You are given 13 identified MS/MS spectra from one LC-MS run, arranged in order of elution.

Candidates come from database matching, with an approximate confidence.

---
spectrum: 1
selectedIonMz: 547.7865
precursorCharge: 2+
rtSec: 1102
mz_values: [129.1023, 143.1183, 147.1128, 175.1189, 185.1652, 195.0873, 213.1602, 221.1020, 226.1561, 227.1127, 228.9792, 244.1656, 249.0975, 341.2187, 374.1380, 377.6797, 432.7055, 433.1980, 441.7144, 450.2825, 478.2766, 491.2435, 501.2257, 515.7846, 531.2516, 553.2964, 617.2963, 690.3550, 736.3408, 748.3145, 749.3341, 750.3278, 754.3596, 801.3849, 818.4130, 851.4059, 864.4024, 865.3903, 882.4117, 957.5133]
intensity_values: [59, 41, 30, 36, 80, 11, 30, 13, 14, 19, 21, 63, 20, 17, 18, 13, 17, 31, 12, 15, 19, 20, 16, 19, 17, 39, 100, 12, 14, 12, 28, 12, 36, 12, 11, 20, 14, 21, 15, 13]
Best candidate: IVQHPM(ox)EPK, confident, 99%
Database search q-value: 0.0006 | Order taken from the database: P5-E7
Fragment ions:
y5+	617.2963
a2+	185.1652
y2+	244.1656
y1-H2O+	129.1023
y5-CH4SO+	553.2964
y6+	754.3596
y7-NH3++	433.1980
y1+	147.1128
b2+	213.1602
y7-NH3+	865.3903
b7+	851.4059
y8++	491.2435
b4+	478.2766
prec-CH4SO++	515.7846
internal PM(ox)E	374.1380
b3+	341.2187
y7-H2O++	432.7055
a4+	450.2825
y7+	882.4117
y7-H2O+	864.4024
y2-H2O+	226.1561
y6-H2O+	736.3408
y6++	377.6797
y7++	441.7144
y6-CH4SO+	690.3550
y7-CH4SO+	818.4130

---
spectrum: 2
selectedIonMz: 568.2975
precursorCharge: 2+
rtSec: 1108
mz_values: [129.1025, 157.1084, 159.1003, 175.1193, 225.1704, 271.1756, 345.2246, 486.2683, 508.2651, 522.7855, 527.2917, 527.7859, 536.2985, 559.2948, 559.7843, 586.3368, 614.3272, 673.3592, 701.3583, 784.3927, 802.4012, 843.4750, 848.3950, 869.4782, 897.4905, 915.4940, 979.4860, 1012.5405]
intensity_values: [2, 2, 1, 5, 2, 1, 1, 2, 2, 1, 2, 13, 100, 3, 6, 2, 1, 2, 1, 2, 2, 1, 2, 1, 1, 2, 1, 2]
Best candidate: RISEGASM(ox)IR, fairly confident, 90%
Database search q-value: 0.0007 | Order taken from the database: I2-E4, G5-A6
Fragment ions:
prec-CH4SO++	536.2985
prec-NH3++	559.7843
y1+	175.1193
prec-H2O++	559.2948
y9-CH4SO+	915.4940
b8-CH4SO+	784.3927
b4+	486.2683
y1-H2O+	157.1084
b8+	848.3950
y2-NH3+	271.1756
b6+	614.3272
b7+	701.3583
y9+	979.4860

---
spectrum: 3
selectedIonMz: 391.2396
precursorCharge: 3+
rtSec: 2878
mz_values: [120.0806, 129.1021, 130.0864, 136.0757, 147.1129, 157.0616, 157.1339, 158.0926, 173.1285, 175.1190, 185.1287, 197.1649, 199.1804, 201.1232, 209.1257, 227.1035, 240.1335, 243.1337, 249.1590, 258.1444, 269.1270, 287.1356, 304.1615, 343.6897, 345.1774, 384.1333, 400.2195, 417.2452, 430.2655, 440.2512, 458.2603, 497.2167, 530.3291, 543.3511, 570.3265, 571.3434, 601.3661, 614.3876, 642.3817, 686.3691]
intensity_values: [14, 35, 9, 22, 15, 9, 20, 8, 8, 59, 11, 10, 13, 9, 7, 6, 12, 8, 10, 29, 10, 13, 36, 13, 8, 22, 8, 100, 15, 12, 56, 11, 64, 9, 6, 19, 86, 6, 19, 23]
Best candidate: KESIIALLER, confident, 99%
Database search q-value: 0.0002 | Order taken from the database: K1-E2
Fragment ions:
y3+	417.2452
y5+	601.3661
y4+	530.3291
y1+	175.1190
b4+	458.2603
y2+	304.1615
b2+	258.1444
internal IA-CO	157.1339
b6+	642.3817
b5+	571.3434
a4+	430.2655
y2-NH3+	287.1356
b2-H2O+	240.1335
b4-H2O+	440.2512
internal IA	185.1287
a5+	543.3511
internal SI	201.1232
y1-NH3+	158.0926
y3-NH3+	400.2195
internal LE	243.1337
b3+	345.1774
internal SI-CO	173.1285
y3++	209.1257
a6+	614.3876

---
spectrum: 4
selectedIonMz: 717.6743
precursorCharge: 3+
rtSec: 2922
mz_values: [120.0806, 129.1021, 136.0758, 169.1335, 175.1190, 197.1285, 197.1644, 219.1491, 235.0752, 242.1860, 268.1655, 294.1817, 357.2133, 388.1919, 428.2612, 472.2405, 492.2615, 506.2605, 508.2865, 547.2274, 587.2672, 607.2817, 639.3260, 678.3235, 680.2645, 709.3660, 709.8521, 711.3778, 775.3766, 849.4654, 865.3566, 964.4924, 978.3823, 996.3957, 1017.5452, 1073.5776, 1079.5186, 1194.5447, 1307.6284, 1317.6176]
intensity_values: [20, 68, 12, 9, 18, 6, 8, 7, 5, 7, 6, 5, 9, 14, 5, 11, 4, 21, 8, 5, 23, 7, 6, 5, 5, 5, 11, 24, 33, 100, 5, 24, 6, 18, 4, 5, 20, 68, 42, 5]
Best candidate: EGYKEEEMPVALPADGM(ox)IR, fairly confident, 90%
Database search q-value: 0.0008 | Order taken from the database: E1-E7, V10-L12, A14-D15, G16-I18
Fragment ions:
y7+	775.3766
y7-CH4SO+	711.3778
y1+	175.1190
b8+	996.3957
y7++	388.1919
Imm-Y	136.0758
b8-H2O+	978.3823
y4-CH4SO+	428.2612
b7+	865.3566
y6+	678.3235
b9++	547.2274
y4+	492.2615

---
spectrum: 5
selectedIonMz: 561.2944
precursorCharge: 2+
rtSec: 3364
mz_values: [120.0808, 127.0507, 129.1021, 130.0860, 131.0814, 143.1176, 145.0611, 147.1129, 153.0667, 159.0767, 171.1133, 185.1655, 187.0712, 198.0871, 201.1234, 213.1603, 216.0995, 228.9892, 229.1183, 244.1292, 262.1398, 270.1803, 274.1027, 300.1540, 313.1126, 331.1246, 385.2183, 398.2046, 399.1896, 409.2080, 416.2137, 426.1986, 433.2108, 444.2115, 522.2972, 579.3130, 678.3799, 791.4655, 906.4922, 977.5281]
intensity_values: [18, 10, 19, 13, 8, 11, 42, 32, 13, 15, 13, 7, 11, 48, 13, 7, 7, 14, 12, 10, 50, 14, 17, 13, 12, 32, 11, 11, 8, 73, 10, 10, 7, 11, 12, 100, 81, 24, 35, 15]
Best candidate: GSADLVGIFDK, confident, 99%
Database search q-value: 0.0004 | Order taken from the database: G1-S2
Fragment ions:
y5+	579.3130
y6+	678.3799
y3+	409.2080
y2+	262.1398
b3-H2O+	198.0871
b2+	145.0611
y8+	906.4922
b4+	331.1246
y1+	147.1129
y7+	791.4655
y1-H2O+	129.1021
Imm-F	120.0808
internal SAD	274.1027
internal SA	159.0767
y9+	977.5281
internal LVG	270.1803
internal ADL	300.1540
internal GI	171.1133
internal DL-CO	201.1234
y1-NH3+	130.0860
y4+	522.2972
b4-H2O+	313.1126
internal DL	229.1183
b5+	444.2115
internal GI-CO	143.1176
internal AD	187.0712
b2-H2O+	127.0507
y2-H2O+	244.1292
b5-H2O+	426.1986
a5+	416.2137
internal SA-CO	131.0814
internal LV-CO	185.1655
internal GIFD	433.2108
internal LV	213.1603
b3+	216.0995

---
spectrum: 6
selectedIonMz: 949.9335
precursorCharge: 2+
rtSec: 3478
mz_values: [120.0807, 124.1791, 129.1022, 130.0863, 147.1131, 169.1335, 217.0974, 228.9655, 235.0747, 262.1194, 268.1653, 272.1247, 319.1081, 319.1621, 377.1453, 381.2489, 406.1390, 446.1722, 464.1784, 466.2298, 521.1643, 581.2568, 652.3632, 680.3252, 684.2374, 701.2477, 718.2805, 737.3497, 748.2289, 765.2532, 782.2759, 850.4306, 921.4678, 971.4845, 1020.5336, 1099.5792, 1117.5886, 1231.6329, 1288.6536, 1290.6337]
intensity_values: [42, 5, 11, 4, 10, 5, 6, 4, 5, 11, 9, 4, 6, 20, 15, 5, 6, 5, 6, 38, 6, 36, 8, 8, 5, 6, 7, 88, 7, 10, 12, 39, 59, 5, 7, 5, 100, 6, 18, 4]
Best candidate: FNDSM(ox)GNPVAIGVDFGDK, confident, 99%
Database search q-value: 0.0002 | Order taken from the database: F1-N2, G16-D17
Fragment ions:
y11+	1117.5886
y7+	737.3497
y9+	921.4678
Imm-F	120.0807
y8+	850.4306
y4+	466.2298
y5+	581.2568
y3+	319.1621
y13+	1288.6536
b3+	377.1453
b7+	782.2759
y1-H2O+	129.1022
b2+	262.1194
y1+	147.1131
b7-NH3+	765.2532
internal PVA	268.1653
y6+	680.3252
b7-CH4SO+	718.2805
y10+	1020.5336
y12+	1231.6329
internal M(ox)GN	319.1081
internal SM(ox)GN	406.1390
b4+	464.1784
internal SM(ox)	235.0747
b4-H2O+	446.1722
internal PVAI	381.2489
y11-H2O+	1099.5792
internal GVD	272.1247
y1-NH3+	130.0863

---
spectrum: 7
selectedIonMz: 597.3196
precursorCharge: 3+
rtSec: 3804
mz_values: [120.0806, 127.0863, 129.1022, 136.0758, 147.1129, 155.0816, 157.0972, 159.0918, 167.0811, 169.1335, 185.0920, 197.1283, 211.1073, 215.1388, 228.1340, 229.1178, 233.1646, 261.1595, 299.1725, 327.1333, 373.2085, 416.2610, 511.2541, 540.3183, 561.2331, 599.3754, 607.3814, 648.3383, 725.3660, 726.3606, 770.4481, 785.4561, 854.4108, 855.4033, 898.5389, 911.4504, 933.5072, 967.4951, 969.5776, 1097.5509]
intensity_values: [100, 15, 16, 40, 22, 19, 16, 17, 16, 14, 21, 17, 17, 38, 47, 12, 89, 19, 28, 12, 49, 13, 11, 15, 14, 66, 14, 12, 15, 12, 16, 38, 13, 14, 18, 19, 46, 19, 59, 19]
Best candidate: ELGPVDLVLEGHDQLR, fairly confident, 90%
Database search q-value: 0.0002 | Order taken from the database: E1-V8, G11-D13, Q14-R16
Fragment ions:
a2+	215.1388
y8+	967.4951
y6+	725.3660
y7+	854.4108
y3+	416.2610

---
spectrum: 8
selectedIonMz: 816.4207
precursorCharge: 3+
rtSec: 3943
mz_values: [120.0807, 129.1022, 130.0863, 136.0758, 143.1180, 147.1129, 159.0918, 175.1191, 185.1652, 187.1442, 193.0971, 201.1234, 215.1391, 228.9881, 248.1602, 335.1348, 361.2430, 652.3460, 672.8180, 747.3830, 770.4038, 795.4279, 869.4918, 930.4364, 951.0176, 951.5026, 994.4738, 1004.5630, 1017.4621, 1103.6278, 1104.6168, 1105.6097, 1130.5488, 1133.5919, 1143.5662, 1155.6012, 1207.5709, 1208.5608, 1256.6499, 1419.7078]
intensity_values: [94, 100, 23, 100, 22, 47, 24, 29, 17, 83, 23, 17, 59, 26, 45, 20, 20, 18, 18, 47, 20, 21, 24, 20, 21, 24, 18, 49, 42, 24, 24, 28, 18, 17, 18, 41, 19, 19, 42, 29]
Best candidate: KM(ox)EELANFLDHVSTLNEVLTK, fairly confident, 90%
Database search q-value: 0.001 | Order taken from the database: K1-D10, S13-E17
Fragment ions:
y1-H2O+	129.1022
Imm-F	120.0807
y9+	1004.5630
y1+	147.1129
y2+	248.1602
y10+	1103.6278
y1-NH3+	130.0863
y3+	361.2430
b10+	1207.5709
b17++	994.4738
b10-CH4SO+	1143.5662
b11++	672.8180

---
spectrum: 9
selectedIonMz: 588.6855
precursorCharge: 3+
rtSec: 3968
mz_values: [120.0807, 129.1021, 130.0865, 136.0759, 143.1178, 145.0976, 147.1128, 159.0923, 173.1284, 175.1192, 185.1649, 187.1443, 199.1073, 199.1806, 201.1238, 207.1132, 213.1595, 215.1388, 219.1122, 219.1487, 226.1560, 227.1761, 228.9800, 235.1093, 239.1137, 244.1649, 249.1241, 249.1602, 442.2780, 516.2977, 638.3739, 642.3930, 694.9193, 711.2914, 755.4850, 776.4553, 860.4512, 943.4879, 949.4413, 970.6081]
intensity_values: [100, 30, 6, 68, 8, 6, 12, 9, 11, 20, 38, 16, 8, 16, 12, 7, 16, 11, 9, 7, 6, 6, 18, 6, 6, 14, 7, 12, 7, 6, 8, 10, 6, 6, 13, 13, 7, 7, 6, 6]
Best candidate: VIYLGTFSKILSPGLR, confident, 99%
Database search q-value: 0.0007 | Order taken from the database: V1-I2, G5-F7, S8-K9, L11-S12, P13-L15
Fragment ions:
Imm-F	120.0807
Imm-Y	136.0759
a2+	185.1649
y1+	175.1192
internal IL-CO	199.1806
b2+	213.1595
y7+	755.4850
y14++	776.4553
internal LS	201.1238
internal LS-CO	173.1284
y6+	642.3930
y12++	638.3739
internal TF	249.1241
internal FS-CO	207.1132
y4+	442.2780
internal IL	227.1761
y13++	694.9193
internal FS	235.1093
y9+	970.6081

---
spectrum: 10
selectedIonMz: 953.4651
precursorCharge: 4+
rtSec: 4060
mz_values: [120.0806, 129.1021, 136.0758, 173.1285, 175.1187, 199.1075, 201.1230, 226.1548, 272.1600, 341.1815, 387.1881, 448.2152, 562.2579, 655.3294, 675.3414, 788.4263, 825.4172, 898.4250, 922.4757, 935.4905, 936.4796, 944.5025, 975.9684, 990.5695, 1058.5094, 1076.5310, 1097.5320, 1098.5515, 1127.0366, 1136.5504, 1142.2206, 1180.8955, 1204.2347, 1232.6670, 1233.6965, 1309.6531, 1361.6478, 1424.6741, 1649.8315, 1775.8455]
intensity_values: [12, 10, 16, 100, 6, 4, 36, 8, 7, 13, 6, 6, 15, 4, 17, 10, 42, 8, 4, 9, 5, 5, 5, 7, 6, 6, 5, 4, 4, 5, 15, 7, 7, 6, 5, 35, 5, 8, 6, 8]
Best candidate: SIADPTSEFSQDKLVEIGEDPKDPGGYFIINGSER, fairly confident, 90%
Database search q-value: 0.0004 | Order taken from the database: S1-I2, P5-I17, G18-D20, P21-K22, P24-G26, G32-E34
Fragment ions:
a2+	173.1285
y15++	825.4172
b2+	201.1230
y12+	1309.6531
y6+	675.3414
Imm-Y	136.0758
y5+	562.2579
y31+++	1142.2206
internal DPK	341.1815
Imm-F	120.0806
y7+	788.4263
y8+	935.4905
internal PK	226.1548
y13+	1424.6741
y33+++	1204.2347
b3+	272.1600
y1+	175.1187
b4+	387.1881
y15+	1649.8315
y4+	448.2152
y18++	975.9684
y12++	655.3294
y9+	1098.5515
internal PT	199.1075

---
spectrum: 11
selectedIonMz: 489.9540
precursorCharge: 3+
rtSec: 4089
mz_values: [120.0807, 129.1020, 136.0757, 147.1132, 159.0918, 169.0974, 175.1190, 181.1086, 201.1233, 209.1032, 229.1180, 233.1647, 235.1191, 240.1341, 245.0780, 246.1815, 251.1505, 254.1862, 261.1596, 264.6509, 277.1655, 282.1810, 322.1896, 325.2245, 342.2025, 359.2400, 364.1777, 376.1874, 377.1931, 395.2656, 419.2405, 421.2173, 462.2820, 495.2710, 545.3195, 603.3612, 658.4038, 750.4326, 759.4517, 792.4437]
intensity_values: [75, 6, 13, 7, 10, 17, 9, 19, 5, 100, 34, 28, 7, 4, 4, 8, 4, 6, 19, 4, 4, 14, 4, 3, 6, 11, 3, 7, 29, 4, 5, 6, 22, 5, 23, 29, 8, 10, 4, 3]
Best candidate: HPFLLTTLWLAR, confident, 99%
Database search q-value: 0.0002 | Order taken from the database: H1-P2, F3-L4, L5-T6, L10-A11
Fragment ions:
Imm-F	120.0807
y4+	545.3195
y3+	359.2400
Imm-W	159.0918
y1+	175.1190
y5+	658.4038
b2+	235.1191
b4+	495.2710
y4-NH3++	264.6509
y6+	759.4517
b7-H2O+	792.4437
b3-H2O+	364.1777

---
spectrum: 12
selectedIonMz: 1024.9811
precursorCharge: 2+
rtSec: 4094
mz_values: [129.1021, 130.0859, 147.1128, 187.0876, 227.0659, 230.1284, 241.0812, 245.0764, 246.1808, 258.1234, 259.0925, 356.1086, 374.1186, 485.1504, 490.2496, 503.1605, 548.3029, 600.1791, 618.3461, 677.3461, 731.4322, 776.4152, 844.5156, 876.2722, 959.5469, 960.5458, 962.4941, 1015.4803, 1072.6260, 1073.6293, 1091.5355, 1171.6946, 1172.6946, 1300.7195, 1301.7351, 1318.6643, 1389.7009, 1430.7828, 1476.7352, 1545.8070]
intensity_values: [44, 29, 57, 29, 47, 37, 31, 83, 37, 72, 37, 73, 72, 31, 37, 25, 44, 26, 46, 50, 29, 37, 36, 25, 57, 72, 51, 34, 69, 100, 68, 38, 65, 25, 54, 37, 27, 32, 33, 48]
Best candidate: AWADESANIEWVEGSLGSK, confident, 99%
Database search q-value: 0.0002 | Order taken from the database: A1-W2, A3-E5, N8-I9, G14-S18
Fragment ions:
b2+	258.1234
y10+	1091.5355
y1+	147.1128
y9+	962.4941
y7+	677.3461
y6+	548.3029
y1-H2O+	129.1021
y12+	1318.6643
y8+	776.4152
a2+	230.1284
y14+	1476.7352
y1-NH3+	130.0859
y13+	1389.7009

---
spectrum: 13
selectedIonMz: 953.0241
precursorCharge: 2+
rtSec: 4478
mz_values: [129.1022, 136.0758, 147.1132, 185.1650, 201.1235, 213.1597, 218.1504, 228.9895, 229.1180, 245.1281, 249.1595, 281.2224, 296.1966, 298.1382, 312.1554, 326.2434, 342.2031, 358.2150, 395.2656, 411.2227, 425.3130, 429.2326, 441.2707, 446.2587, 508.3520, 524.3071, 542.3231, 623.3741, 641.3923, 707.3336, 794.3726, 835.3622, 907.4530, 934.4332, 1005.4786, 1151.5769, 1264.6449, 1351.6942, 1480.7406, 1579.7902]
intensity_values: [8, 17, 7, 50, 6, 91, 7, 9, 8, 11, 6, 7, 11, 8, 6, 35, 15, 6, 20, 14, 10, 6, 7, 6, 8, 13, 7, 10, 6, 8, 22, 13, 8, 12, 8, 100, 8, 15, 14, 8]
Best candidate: LVIVESLPFISC(cam)TEVAK, confident, 99%
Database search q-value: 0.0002 | Order taken from the database: L1-V2, P8-F9, C12-T13, E14-V15
Fragment ions:
y10+	1151.5769
b2+	213.1597
a2+	185.1650
b3+	326.2434
y7+	794.3726
internal IVE	342.2031
y12+	1351.6942
y13+	1480.7406
internal PF	245.1281
b6-H2O+	623.3741
b4+	425.3130
y11+	1264.6449
internal VE	229.1180
y1-H2O+	129.1022
y14+	1579.7902
y6+	707.3336
y8+	907.4530
y1+	147.1132
internal VIVE	441.2707
y2+	218.1504
y4-NH3+	429.2326
y4+	446.2587
internal LPF	358.2150
b6+	641.3923
y2-NH3+	201.1235

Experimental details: Sample details: organism: Metallosphaera javensis and Candidatus Micrarchaeota ARM-1; material: whole cells; treatment: co-culture with symbiont ARM-1. Proteolysis: trypsin. Instrument: Orbitrap Exploris 480; fragmentation: HCD.